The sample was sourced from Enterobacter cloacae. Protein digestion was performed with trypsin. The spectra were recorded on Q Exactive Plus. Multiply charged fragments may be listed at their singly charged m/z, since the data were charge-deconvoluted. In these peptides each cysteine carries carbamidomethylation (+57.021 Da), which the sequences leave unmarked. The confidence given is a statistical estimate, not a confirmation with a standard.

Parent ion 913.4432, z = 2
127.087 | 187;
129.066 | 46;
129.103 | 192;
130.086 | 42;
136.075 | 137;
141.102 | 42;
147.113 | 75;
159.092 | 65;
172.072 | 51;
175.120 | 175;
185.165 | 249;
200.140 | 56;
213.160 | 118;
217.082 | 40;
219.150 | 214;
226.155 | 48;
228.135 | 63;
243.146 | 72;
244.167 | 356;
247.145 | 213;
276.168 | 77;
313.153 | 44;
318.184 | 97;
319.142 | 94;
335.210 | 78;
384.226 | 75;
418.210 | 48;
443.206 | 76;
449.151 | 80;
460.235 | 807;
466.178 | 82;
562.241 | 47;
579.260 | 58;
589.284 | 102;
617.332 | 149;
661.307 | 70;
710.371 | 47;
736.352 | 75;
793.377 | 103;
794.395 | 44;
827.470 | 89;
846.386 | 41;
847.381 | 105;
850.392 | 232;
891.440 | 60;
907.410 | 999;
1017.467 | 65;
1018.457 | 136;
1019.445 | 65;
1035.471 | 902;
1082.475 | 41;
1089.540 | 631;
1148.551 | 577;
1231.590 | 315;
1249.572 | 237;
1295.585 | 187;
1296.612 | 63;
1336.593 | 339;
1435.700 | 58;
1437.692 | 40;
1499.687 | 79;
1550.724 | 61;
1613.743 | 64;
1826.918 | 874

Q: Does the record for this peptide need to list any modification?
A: The answer is yes: oxidation on M6.

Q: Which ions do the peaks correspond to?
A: internal NG (172.072), y1 (175.120), a2 (185.165), internal IN-CO (200.140), b2 (213.160), internal IN (228.135), internal NGF (319.142), b4 (384.226), y4-NH3 (443.206), y4 (460.235), internal NGFM[+15.9949] (466.178), y5 (589.284), b6-NH3 (661.307), y6 (736.352), y7 (793.377), y8 (850.392), y9 (907.410), y10-H2O (1017.467), y10-NH3 (1018.457), y10-NH3 iso1 (1019.445), y10 (1035.471), y11 (1148.551), y12-CH4SO (1231.590), y12 (1295.585), y14-CH4SO (1435.700), y14 (1499.687), y15 (1613.743)

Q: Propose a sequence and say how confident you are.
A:
1) VINGFM[+15.9949]IQGGGFEPGMR, 0.99

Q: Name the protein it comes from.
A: Peptidyl-prolyl cis-trans isomerase (ppiB, A0A157JGN9), residues 44 to 60.